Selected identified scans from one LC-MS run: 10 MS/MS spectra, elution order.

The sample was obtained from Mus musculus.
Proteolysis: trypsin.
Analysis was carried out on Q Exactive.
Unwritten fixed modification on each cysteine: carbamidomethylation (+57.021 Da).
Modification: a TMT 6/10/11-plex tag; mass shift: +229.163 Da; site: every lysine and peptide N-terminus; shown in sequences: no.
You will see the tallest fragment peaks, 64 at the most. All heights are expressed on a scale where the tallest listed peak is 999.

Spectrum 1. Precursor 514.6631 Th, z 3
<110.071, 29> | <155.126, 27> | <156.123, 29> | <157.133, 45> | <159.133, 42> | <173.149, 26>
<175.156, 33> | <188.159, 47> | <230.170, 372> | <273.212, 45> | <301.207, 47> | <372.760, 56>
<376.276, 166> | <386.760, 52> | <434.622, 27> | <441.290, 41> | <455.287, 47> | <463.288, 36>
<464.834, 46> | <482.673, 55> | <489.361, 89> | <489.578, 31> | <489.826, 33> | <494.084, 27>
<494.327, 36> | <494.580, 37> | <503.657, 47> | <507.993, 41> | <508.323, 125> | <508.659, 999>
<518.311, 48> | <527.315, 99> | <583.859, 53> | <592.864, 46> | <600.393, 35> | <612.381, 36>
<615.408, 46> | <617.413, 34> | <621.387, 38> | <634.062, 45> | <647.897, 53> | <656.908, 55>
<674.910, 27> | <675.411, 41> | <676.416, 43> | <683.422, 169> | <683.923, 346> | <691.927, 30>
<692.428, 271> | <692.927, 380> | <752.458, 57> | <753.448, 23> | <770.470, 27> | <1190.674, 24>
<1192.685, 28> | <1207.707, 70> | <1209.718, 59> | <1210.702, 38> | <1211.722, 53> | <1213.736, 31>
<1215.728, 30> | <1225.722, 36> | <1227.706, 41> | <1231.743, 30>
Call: ANKH[Oxidation]QIK
Match confidence: probable, 90%
Assigned peaks: 110.071 immonium H, 230.170 tag ion, 273.212 a1+, 301.207 b1+, 376.276 y1+, 386.760 b3++, 463.288 b4++, 489.361 y2+, 508.659 precursor-H2O+++, 518.311 b5-H2O++, 527.315 b5++, 583.859 b6++, 600.393 y3-NH3+, 617.413 y3+, 621.387 y6++, 752.458 y4-H2O+, 753.448 y4-NH3+, 770.470 y4+

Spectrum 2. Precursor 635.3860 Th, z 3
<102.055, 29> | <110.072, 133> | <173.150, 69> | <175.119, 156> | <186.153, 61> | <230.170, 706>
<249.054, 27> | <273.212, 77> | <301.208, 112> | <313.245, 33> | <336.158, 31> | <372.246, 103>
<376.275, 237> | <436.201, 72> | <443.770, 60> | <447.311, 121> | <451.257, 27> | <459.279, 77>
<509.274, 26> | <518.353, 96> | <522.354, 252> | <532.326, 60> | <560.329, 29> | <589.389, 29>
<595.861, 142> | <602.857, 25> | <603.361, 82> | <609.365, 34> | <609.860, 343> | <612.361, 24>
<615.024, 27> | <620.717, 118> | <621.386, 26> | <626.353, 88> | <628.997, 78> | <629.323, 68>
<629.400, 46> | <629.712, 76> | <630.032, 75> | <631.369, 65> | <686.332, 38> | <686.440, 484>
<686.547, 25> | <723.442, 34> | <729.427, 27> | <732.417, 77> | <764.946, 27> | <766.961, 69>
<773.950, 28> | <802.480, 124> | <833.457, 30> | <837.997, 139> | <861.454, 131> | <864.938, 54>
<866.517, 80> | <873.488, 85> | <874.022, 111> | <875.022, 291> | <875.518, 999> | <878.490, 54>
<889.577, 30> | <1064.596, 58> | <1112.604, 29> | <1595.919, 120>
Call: AASTATEKPAAAK
Match confidence: secure, 99%
Assigned peaks: 102.055 immonium E, 230.170 tag ion, 273.212 a1+, 301.208 b1+, 372.246 b2+, 376.275 y1+, 447.311 y2+, 459.279 b3+, 518.353 y3+, 522.354 y6++, 560.329 b4+, 589.389 y4+, 609.860 b8++, 629.712 precursor-NH3+++, 631.369 b5+, 686.440 y5+, 723.442 y10++, 729.427 b11++, 732.417 b6+, 764.946 b12++, 766.961 y11++, 802.480 y12++, 833.457 a7+, 861.454 b7+

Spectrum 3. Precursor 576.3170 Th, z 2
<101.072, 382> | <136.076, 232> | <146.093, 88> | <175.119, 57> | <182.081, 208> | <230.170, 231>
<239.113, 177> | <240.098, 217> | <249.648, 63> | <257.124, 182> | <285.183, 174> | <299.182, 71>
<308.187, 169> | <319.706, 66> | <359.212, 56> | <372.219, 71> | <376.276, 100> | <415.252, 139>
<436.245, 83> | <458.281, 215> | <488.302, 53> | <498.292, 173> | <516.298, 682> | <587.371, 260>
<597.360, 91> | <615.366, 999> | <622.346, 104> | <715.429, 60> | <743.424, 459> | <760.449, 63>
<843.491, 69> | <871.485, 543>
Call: GQTVQQVY
Match confidence: secure, 99%
Assigned peaks: 101.072 immonium Q, 136.076 immonium Y, 182.081 y1+, 230.170 tag ion, 257.124 int. QQ, 415.252 b2+, 488.302 a3+, 498.292 b3-H2O+, 516.298 b3+, 587.371 a4+, 597.360 b4-H2O+, 615.366 b4+, 715.429 a5+, 743.424 b5+, 843.491 a6+, 871.485 b6+

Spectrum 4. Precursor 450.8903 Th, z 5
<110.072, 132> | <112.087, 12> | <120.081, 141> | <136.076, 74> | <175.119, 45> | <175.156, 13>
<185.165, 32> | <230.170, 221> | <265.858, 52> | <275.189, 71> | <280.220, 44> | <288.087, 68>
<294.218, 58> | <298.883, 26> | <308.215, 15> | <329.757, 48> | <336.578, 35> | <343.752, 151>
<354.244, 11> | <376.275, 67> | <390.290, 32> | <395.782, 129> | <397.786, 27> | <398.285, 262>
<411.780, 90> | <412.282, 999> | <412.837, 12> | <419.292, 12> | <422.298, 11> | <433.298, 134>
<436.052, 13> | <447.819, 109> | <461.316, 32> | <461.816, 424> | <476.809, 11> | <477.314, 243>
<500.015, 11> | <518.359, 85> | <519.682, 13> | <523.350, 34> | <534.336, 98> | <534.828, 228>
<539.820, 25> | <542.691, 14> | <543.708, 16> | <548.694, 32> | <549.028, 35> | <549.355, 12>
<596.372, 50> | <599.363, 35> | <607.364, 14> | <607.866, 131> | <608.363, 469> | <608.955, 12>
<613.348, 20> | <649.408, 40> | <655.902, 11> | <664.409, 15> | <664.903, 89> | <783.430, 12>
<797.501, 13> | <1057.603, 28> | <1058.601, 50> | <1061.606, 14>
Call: KVHVIFN[Deamidated]YKGK
Match confidence: probable, 95%
Assigned peaks: 110.072 immonium H, 120.081 immonium F, 136.076 immonium Y, 230.170 tag ion, 275.189 b3+++, 294.218 b1++, 308.215 b4+++, 343.752 b2++, 376.275 y1+, 395.782 y3++, 412.282 b3++, 433.298 y2+, 461.816 b4++, 477.314 y4++, 518.359 b5++, 534.828 y5++, 608.363 y6++, 649.408 b7++, 664.903 y7++, 783.430 int. FN[Deamidated]YK

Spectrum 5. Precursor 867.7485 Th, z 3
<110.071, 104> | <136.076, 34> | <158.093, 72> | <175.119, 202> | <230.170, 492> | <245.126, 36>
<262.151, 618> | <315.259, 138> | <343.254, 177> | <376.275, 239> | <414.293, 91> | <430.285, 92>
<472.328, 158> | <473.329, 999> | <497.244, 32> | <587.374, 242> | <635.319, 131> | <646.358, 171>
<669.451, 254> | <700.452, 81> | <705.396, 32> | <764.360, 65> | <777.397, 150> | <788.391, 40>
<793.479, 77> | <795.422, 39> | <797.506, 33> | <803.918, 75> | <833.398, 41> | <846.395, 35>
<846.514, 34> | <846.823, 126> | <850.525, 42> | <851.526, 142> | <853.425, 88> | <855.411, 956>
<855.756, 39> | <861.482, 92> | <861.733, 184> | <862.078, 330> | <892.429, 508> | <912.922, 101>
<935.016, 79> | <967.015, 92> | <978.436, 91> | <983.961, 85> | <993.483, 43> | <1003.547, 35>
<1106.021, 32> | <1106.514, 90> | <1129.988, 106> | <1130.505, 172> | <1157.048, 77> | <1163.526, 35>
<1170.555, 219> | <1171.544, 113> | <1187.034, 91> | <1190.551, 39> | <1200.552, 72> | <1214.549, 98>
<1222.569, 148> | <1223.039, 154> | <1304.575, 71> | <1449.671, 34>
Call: LSSEMN[Deamidated]TSTVNSAREELMESR
Match confidence: secure, 99%
Assigned peaks: 158.093 y1-NH3+, 175.119 y1+, 230.170 tag ion, 245.126 y2-NH3+, 262.151 y2+, 315.259 a1+, 343.254 b1+, 430.285 b2+, 635.319 y5+, 646.358 b4+, 764.360 y6+, 777.397 b5+, 846.395 b14-NH3++, 855.411 y15++, 861.733 precursor-H2O+++, 862.078 precursor-NH3+++, 892.429 b6+, 912.922 y16++, 978.436 y17++, 983.961 b16++, 993.483 b7+, 1106.021 b18++, 1129.988 y20++, 1163.526 b9-H2O+, 1170.555 b19++, 1190.551 y10-NH3+, 1304.575 y11-NH3+

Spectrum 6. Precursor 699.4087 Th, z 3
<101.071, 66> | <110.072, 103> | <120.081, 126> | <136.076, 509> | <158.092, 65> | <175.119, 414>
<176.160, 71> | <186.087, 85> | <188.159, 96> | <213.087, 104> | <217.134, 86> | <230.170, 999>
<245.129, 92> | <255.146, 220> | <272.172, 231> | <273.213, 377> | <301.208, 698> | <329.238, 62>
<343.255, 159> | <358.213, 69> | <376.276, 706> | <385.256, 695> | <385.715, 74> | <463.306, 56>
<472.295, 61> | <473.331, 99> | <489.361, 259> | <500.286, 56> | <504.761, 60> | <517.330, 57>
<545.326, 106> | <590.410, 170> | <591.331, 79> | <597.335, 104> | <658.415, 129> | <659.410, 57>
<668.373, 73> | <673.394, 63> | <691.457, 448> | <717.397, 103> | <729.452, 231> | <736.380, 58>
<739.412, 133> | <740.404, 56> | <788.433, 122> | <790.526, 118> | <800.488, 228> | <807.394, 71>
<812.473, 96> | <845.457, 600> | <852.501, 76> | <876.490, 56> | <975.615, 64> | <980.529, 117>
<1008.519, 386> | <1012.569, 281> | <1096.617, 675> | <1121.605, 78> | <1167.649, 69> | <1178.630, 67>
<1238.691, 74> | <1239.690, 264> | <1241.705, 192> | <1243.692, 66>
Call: IESGTAGYLGQVTTIK
Match confidence: secure, 99%
Assigned peaks: 101.071 immonium Q, 136.076 immonium Y, 230.170 tag ion, 343.255 b1+, 376.276 y1+, 472.295 b2+, 489.361 y2+, 590.410 y3+, 691.457 y4+, 717.397 b5+, 788.433 b6+, 790.526 y5+, 845.457 b7+, 975.615 y7+, 980.529 a8+, 1008.519 b8+, 1121.605 b9+, 1178.630 b10+

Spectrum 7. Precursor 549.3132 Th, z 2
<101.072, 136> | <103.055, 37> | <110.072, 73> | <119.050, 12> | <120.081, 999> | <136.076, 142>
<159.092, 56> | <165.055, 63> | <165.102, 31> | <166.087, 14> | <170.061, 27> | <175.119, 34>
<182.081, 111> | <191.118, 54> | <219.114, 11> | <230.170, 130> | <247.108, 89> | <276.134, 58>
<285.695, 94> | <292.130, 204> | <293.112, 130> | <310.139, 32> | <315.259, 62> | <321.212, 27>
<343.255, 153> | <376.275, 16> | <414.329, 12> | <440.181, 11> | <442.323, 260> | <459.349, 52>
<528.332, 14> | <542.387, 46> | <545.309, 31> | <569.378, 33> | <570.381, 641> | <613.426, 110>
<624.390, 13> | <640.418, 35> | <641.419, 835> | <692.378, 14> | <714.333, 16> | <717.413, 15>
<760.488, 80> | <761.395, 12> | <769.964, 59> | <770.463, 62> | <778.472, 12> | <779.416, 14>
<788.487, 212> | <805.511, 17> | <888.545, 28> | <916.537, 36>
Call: LVQAFQY
Match confidence: secure, 99%
Assigned peaks: 101.072 immonium Q, 120.081 immonium F, 136.076 immonium Y, 182.081 y1+, 191.118 int. AF-CO, 219.114 int. AF, 230.170 tag ion, 276.134 int. FQ, 292.130 y2-H2O+, 293.112 y2-NH3+, 310.139 y2+, 315.259 a1+, 343.255 b1+, 414.329 a2+, 440.181 y3-NH3+, 442.323 b2+, 542.387 a3+, 570.381 b3+, 613.426 a4+, 624.390 b4-NH3+, 641.419 b4+, 760.488 a5+, 788.487 b5+, 888.545 a6+, 916.537 b6+

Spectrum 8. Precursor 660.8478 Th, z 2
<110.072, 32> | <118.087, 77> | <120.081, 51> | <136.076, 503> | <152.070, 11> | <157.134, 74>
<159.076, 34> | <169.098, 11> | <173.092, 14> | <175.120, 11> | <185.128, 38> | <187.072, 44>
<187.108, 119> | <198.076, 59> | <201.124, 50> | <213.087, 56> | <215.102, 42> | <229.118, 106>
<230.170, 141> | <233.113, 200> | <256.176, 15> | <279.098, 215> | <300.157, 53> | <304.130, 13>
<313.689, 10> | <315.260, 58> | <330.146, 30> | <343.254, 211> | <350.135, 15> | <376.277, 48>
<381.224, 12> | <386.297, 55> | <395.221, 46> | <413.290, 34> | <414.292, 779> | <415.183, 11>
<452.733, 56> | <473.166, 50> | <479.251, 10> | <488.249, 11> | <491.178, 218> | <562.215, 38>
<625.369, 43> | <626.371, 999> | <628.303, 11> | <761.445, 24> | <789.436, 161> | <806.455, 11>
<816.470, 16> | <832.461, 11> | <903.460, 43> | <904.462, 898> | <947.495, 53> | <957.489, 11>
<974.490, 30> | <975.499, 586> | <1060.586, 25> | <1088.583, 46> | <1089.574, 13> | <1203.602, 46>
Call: LAPDYDALDV
Match confidence: secure, 99%
Assigned peaks: 118.087 y1+, 136.076 immonium Y, 157.134 int. AL-CO, 159.076 int. DA-CO, 169.098 int. AP, 185.128 int. AL, 187.072 int. DA, 201.124 int. LD-CO, 213.087 int. PD, 215.102 y2-H2O+, 229.118 int. LD, 230.170 tag ion, 233.113 y2+, 279.098 int. DY, 300.157 int. DAL, 315.260 a1+, 343.254 b1+, 350.135 int. YDA, 386.297 a2+, 414.292 b2+, 415.183 int. DALD, 491.178 int. PDYD, 562.215 int. PDYDA, 626.371 b4+, 761.445 a5+, 789.436 b5+, 904.462 b6+, 957.489 b7-H2O+, 975.499 b7+, 1060.586 a8+, 1088.583 b8+, 1203.602 b9+

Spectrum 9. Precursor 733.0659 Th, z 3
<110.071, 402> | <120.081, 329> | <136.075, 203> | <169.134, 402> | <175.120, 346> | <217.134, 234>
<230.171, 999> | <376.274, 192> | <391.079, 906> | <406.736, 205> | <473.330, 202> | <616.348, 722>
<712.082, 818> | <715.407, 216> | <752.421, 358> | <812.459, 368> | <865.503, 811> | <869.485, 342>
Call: IM[Oxidation]YVLPFSMGPVGSPLSR as its M+1 isotope
Match confidence: probable, 90%
Assigned peaks: 120.081 immonium F, 136.075 immonium Y, 175.120 y1+, 230.171 tag ion, 406.736 y8++, 616.348 y6+, 715.407 y7+, 752.421 b4+, 812.459 y8+, 865.503 b5+, 869.485 y9+

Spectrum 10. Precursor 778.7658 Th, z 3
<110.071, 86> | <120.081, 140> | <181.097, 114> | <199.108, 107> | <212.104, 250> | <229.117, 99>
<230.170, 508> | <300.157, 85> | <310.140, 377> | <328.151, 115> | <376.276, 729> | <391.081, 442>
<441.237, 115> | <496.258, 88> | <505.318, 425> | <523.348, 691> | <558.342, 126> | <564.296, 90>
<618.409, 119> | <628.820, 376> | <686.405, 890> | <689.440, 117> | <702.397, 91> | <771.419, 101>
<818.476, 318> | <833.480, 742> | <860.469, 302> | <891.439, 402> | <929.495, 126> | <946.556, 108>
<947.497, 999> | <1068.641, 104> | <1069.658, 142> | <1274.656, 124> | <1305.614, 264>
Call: SLQSGSASPTELLFYFK as its M+1 isotope
Match confidence: secure, 99%
Assigned peaks: 120.081 immonium F, 181.097 int. PT-H2O, 199.108 int. PT, 230.170 tag ion, 310.140 int. PTE-H2O, 328.151 int. PTE, 376.276 y1+, 441.237 int. PTEL, 523.348 y2+, 558.342 b3+, 686.405 y3+, 702.397 b5+, 771.419 b6-H2O+, 833.480 y4+, 860.469 b7+, 929.495 b8-H2O+, 946.556 y5+, 947.497 b8+, 1274.656 b11+